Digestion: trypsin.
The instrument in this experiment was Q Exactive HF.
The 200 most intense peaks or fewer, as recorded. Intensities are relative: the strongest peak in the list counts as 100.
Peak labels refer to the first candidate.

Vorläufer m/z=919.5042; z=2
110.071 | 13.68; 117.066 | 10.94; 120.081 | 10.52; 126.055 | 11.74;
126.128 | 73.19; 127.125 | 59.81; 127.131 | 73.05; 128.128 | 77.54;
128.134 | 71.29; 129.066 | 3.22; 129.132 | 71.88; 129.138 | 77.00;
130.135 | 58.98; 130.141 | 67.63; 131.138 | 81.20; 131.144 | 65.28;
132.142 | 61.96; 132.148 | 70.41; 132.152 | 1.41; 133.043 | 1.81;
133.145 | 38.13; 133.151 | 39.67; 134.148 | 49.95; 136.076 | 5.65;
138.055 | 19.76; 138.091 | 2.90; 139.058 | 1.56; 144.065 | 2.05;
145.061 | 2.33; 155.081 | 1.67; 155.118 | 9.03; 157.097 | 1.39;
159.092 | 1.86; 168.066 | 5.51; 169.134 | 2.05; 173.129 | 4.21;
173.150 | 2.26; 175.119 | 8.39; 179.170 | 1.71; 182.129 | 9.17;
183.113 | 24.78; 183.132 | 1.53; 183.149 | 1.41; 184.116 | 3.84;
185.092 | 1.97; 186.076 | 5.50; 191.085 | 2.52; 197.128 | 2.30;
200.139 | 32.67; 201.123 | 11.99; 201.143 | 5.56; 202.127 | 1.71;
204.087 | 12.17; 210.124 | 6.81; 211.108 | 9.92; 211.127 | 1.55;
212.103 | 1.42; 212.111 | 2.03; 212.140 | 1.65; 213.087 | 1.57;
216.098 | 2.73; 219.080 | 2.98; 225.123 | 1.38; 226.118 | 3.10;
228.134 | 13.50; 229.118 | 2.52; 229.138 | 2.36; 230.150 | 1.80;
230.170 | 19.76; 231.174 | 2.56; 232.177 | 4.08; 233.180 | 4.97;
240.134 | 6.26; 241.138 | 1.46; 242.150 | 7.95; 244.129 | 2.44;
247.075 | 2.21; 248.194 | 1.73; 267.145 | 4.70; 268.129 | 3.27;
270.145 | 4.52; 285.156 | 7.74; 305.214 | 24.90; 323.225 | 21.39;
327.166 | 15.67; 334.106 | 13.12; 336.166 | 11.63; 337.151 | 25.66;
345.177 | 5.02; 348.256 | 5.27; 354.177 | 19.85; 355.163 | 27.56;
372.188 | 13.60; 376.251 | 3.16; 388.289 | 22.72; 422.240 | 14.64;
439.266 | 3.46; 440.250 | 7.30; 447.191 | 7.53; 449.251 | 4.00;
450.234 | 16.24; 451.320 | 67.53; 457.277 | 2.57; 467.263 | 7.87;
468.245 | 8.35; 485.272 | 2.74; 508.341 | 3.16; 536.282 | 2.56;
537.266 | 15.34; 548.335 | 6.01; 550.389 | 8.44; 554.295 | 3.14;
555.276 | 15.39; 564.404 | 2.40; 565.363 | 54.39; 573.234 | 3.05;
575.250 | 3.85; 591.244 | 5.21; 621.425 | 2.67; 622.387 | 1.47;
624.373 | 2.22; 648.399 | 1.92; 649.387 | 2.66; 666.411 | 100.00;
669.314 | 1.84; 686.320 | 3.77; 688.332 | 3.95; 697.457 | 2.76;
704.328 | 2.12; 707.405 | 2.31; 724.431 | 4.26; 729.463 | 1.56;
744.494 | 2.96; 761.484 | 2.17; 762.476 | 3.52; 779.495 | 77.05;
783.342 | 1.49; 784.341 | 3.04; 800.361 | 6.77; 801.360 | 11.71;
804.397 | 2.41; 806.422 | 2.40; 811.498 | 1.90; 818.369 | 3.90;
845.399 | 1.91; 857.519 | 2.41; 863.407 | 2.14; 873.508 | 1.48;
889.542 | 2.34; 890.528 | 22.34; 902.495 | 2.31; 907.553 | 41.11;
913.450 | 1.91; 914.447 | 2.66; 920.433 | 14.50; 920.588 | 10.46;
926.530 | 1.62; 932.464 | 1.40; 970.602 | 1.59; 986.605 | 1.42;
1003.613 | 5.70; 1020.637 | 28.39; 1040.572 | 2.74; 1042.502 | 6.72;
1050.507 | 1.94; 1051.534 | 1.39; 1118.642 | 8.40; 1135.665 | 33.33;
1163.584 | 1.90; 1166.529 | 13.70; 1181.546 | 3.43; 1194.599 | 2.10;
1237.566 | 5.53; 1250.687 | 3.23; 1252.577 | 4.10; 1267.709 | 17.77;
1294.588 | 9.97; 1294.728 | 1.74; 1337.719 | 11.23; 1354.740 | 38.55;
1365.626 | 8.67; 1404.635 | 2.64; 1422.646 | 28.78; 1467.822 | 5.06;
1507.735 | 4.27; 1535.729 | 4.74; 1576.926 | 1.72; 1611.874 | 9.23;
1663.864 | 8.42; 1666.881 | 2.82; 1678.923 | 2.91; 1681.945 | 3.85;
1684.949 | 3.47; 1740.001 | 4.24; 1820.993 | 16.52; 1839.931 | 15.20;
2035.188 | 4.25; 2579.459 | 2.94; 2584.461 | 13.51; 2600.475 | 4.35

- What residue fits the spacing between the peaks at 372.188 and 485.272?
  They sit 113.084 apart, and that matches leucine or isoleucine (L/I) (residue mass 113.084).

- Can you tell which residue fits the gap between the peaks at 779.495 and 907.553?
  Delta = 128.058; match: glutamine (Q) (residue mass 128.059).

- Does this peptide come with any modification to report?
  Yes. Mods: a TMTpro tag on K14.

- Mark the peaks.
  y_1 (451.320); y_2 (565.363); y_3 (666.411); y_4 (779.495); y_5 (907.553); y_6 (1020.637); y_7 (1135.665); b_2 (228.134); b_3 (285.156); b_4 (372.188); b_5 (485.272); b_8 (818.369); y_2-NH3 (548.335); y_3-H2O (648.399); y_3-NH3 (649.387); y_4-H2O (761.484); y_5-H2O (889.542); y_5-NH3 (890.528); y_6-NH3 (1003.613); y_7-NH3 (1118.642); b_2-H2O (210.124); b_2-NH3 (211.108); b_3-H2O (267.145); b_3-NH3 (268.129); b_4-H2O (354.177); b_4-NH3 (355.163); b_5-H2O (467.263); b_5-NH3 (468.245); b_6-H2O (554.295); b_6-NH3 (555.276); b_7-NH3 (686.320); b_8-H2O (800.361); b_9-H2O (913.450); a_2 (200.139); a_5 (457.277); int(GS-CO) (117.066); int(GS) (145.061); int(VG) (157.097); int(SI-CO) (173.129); int(SI-H2O) (183.113); int(SM-CO) (191.085); int(SI) (201.123); int(TN) (216.098); int(SM) (219.080); int(VGS-H2O) (226.118); int(DL) (229.118); int(LQ) (242.150); int(VGS) (244.129); int(MD) (247.075); int(SMD) (334.106); int(GSIS) (345.177); int(ISMD) (447.191); tag ion (305.214); reporter (126.128); reporter (127.125); reporter (127.131); reporter (128.128); reporter (128.134); reporter (129.132); reporter (129.138); reporter (130.135); reporter (130.141); reporter (131.138); reporter (131.144); reporter (132.142); reporter (132.148); reporter (132.152); reporter (133.145); reporter (133.151); reporter (134.148); int(SI-H2O) 13C (184.116); a_2 13C (201.143); int(SI) 13C (202.127); b_2-H2O 13C (211.127); b_2-NH3 13C (212.111); b_2 13C (229.138)

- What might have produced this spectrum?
  1. QVGSISMDLQLTNK(+304.21) (near certain)

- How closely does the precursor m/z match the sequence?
  Against the calculated m/z of 919.5043, the error is -0.1 ppm.

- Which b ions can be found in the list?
  b2, b3, b4, b5 and b8.

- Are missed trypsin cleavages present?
  Missed sites: 0.